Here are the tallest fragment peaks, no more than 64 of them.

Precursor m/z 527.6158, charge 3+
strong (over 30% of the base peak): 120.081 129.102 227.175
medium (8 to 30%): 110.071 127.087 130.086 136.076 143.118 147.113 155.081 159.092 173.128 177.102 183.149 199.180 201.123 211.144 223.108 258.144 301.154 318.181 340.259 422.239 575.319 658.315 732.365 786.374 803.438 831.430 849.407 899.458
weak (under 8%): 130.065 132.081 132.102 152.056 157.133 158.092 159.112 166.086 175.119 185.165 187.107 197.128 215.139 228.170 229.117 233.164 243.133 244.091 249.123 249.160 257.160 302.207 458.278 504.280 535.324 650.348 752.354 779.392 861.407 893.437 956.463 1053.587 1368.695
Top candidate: KLFDALNEDLFQK
ID confidence: firm, 99%
Next best: none in contention
Formula: C73H113N17O22 | Monoisotopic mass: 1579.8246 Da | Backbone bonds with an ion: 8 of 12 | From protein: Heat shock 70 kDa protein 13 (Hspa13, Q8BM72) | Order taken from the database: K1-D4, F11-Q12
Ions assigned: 120.081 [immonium F] | 129.102 [y1-H2O] | 130.086 [y1-NH3] | 147.113 [y1] | 257.160 [y2-H2O] | 258.144 [y2-NH3] | 422.239 [y3] | 504.280 [b4] | 535.324 [y4] | 575.319 [b5] | 650.348 [y5] | 779.392 [y6] | 893.437 [y7]

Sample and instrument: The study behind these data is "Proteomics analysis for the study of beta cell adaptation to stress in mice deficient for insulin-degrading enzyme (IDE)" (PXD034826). The sample was prepared from Mus musculus. Proteolytic enzyme: trypsin. Data acquired on timsTOF. Where isotope peaks gave a fragment's charge, it was converted to its singly charged m/z.